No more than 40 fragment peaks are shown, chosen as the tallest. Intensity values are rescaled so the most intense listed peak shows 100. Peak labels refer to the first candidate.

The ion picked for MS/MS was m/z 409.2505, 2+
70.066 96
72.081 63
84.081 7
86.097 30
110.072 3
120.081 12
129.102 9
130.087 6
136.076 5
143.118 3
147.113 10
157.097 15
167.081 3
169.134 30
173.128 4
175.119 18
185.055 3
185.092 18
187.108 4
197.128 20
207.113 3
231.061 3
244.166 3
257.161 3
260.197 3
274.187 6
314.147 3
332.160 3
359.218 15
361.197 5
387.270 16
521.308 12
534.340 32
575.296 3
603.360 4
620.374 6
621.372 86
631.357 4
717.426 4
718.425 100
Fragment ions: 175.119 is y1; 274.187 is y2; 387.270 is y3; 534.340 is y4; 621.372 is y5; 718.425 is y6; 197.128 is b2; 257.161 is y2-NH3; 603.360 is y5-H2O; 169.134 is a2; 157.097 is PS-CO internal; 167.081 is PS-H2O internal; 185.092 is PS internal; 332.160 is PSF internal; 70.066 is imm P; 72.081 is imm V; 86.097 is imm L/I; 120.081 is imm F
Peptide candidates:
- VPSFIVR, 99%
Mods: none | Matched intensity: 82% | Bonds covered: 6 of 6 | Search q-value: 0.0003 | Protein match: Uncharacterized protein (BJF96_g8704, A0A2J8BT39) | Position in protein: 141-147 | Species: Verticillium dahliae | Cleavage: one end was not made by the enzyme | Stretches of unproven order: none

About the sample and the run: The specimen is from Verticillium dahliae JR2. Recorded for this sample: strain: JR2; material: mycelium; medium: simulated xylem medium; time: 2 days; extract: GFP pull-down eluate. The proteins were cleaved with trypsin. Mass spectrometer: Q Exactive HF. Fragment peaks have been charge-reduced to 1+ wherever their charge could be determined.